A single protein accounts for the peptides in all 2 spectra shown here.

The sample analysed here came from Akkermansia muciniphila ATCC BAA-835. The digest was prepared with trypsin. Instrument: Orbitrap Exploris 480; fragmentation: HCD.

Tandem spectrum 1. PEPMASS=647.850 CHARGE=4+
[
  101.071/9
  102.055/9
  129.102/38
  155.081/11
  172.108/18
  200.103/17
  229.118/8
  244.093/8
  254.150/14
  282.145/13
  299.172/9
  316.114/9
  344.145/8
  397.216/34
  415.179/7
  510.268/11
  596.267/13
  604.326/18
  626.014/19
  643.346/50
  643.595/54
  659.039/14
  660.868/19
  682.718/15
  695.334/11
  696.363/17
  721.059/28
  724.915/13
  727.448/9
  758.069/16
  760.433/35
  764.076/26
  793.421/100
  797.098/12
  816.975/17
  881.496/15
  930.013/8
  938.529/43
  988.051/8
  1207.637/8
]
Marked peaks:
* 101.07 = a1
* 102.06 = E immonium
* 172.11 = a2
* 200.10 = b2
* 229.12 = internal VE
* 244.09 = internal NE
* 282.15 = b3-NH3
* 299.17 = b3
* 316.11 = internal EDA
* 344.15 = internal VED
* 397.22 = y7^2
* 510.27 = y4
* 596.27 = b6-H2O
* 604.33 = y11^2
* 626.01 = y17^3
* 643.35 = prec-H2O^4
* 643.60 = prec-NH3^4
* 659.04 = y18^3
* 660.87 = y12^2
* 682.72 = y19^3
* 695.33 = b7-H2O
* 696.36 = y6
* 721.06 = y20^3
* 724.92 = y13^2
* 760.43 = y14^2
* 764.08 = y21^3
* 793.42 = y7
* 797.10 = y22^3
* 816.98 = y15^2
* 881.50 = y16^2
* 930.01 = y17-NH3^2
* 988.05 = y18^2
* 1207.64 = y11
Best match: QAVEDAVNEIAKITGQKPSVTYAR (0.99)

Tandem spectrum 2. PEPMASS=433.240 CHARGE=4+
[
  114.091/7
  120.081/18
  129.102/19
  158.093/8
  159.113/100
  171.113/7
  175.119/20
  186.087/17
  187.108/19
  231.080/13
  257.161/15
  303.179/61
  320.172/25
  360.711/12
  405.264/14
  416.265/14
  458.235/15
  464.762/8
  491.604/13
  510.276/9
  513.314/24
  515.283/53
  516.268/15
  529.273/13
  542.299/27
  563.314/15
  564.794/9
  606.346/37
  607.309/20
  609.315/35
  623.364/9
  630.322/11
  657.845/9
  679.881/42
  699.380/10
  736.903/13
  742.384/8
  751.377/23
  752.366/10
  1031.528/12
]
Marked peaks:
* 120.08 = F immonium
* 158.09 = y1-NH3
* 159.11 = a2
* 171.11 = internal VA
* 175.12 = y1
* 186.09 = internal AN
* 187.11 = b2
* 257.16 = y5^2
* 303.18 = y3
* 416.27 = y4
* 491.60 = y13^3
* 513.31 = y5
* 515.28 = y14^3
* 542.30 = y10^2
* 606.35 = y11^2
* 609.32 = b11^2
* 630.32 = b6-NH3
* 657.85 = b12^2
* 679.88 = y12^2
* 699.38 = y7
* 736.90 = y13^2
Best match: SVANFKVREGEPLGAR (0.99)

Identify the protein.
Large ribosomal subunit protein uL5 (rplE, B2UQM3).

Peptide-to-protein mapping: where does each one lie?
QAVEDAVNEIAKITGQKPSVTYAR (50-73), SVANFKVREGEPLGAR (75-90).

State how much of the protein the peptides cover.
Coverage = 40/193 residues = 21%.